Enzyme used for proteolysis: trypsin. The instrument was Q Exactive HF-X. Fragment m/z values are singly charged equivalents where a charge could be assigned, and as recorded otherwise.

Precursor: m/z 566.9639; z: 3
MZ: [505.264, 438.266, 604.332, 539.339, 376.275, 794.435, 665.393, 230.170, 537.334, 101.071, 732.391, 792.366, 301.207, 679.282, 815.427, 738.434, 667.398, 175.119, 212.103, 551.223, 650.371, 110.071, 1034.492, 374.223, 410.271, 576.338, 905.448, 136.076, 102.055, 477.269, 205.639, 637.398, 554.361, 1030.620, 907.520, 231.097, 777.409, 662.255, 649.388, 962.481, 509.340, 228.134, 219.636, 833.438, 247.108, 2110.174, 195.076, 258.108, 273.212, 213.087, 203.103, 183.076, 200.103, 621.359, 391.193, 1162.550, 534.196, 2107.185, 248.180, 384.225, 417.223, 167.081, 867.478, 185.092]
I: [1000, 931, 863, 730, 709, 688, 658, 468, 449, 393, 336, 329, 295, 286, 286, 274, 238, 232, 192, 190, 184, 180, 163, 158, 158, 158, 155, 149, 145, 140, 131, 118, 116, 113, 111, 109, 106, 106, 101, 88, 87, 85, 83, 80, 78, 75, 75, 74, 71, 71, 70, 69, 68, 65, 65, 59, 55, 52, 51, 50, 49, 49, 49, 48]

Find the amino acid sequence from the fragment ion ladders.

Precursor record: m/z 566.9639 | charge 3+ | neutral mass 1697.870 Da.

From the C-terminus, the y series, with water plus one proton (19.018) as its origin:
y1 175.119: +156.101 = R
y3 391.193: +216.074 = a gap (could be D + T, or E + S, in either order)
y4 551.223: +160.030 = C(+57.02)
y5 679.282: +128.059 = Q
y6 792.366: +113.084 = L/I
y7 905.448: +113.082 = L/I
y8 1034.492: +129.044 = E
y9 1162.550: +128.058 = Q
From the final y ion to the full peptide (MH+): 536.33 = a gap of unknown composition

b series, read from the N-terminus, starting from a proton (1.007):
b1 301.207: +300.200 = A with the terminal +229.16
b2 438.266: +137.059 = H
b3 537.334: +99.068 = V
b4 665.393: +128.059 = Q
b5 794.435: +129.042 = E
b6 907.520: +113.085 = L/I

Partial sequence: (tmt)-AHVQELLQC(cam)[gap 216.074]R. I and L are not distinguished.

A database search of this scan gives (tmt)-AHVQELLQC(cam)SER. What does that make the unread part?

216.074 = SE (calculated 216.075)
Total: 1697.872 Da calculated, 1697.870 Da from the precursor.

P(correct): 0.99
Peak labels:
438.266 → b2
794.435 → b5
665.393 → b4
230.170 → cleaved tag
537.334 → b3
101.071 → imm(Q)
792.366 → y6
301.207 → b1
679.282 → y5
175.119 → y1
551.223 → y4
110.071 → imm(H)
1034.492 → y8
410.271 → a2
905.448 → y7
102.055 → imm(E)
637.398 → a4
907.520 → b6
777.409 → b5-NH3
662.255 → y5-NH3
509.340 → a3
219.636 → b2++
273.212 → a1
391.193 → y3
1162.550 → y9
534.196 → y4-NH3